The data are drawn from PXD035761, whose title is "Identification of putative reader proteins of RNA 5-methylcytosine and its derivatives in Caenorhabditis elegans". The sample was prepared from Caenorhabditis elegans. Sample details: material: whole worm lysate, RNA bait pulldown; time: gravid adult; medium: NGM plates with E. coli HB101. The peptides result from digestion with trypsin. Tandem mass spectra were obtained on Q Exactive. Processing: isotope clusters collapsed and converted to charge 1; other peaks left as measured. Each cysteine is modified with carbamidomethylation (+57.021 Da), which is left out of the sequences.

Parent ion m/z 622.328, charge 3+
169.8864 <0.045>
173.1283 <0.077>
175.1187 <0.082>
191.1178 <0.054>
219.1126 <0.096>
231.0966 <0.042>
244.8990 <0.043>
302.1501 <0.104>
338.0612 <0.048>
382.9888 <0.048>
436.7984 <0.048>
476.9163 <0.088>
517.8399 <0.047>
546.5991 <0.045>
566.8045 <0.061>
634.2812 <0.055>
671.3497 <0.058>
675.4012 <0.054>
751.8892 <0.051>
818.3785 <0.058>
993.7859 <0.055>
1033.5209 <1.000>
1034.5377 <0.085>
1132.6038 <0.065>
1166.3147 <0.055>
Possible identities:
- FATVQSVVPGAHGLYYR 90%
Modified residues: none
Protein match: AMPK1_CBM domain-containing protein (CELE_F46H5.7, H2L049)
Location: 33-49
Termini: one end was not made by the enzyme
Assigned peaks:
- 175.1187: y1
- 671.3497: y5
- 1033.5209: y9
- 219.1126: b2
- 302.1501: b3-H2O
- 191.1178: a2